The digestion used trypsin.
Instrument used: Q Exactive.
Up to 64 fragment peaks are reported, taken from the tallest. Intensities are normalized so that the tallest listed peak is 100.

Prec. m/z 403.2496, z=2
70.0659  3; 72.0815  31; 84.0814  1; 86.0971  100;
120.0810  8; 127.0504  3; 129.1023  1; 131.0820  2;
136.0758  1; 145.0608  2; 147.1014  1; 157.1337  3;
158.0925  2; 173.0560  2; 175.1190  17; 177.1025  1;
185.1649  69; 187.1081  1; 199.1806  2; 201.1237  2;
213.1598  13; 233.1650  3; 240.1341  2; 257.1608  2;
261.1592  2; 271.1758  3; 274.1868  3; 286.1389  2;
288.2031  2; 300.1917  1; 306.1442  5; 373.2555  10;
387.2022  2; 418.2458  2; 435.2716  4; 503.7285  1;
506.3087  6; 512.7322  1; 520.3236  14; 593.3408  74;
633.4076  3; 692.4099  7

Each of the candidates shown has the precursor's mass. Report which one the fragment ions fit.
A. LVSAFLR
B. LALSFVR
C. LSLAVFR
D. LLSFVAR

A - LVSAFLR.

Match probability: 0.99
Assigned peaks: y(1) 175.12 | y(2) 288.20 | y(3) 435.27 | y(4) 506.31 | y(5) 593.34 | y(6) 692.41 | b(2) 213.16 | b(3) 300.19 | y(1)-NH3 158.09 | y(2)-NH3 271.18 | y(3)-NH3 418.25 | a(2) 185.16 | int. VS 187.11 | int. FL-CO 233.17 | int. FL 261.16 | int. SAF 306.14 | imm V 72.08 | imm L/I 86.10 | imm F 120.08
Likely interfering peptide: GDLFVVR (2+, m/z 403.23): b(2) 173.06 | y(2) 274.19 | b(3) 286.14 | y(3) 373.26 | y(4) 520.32 | y(5) 633.41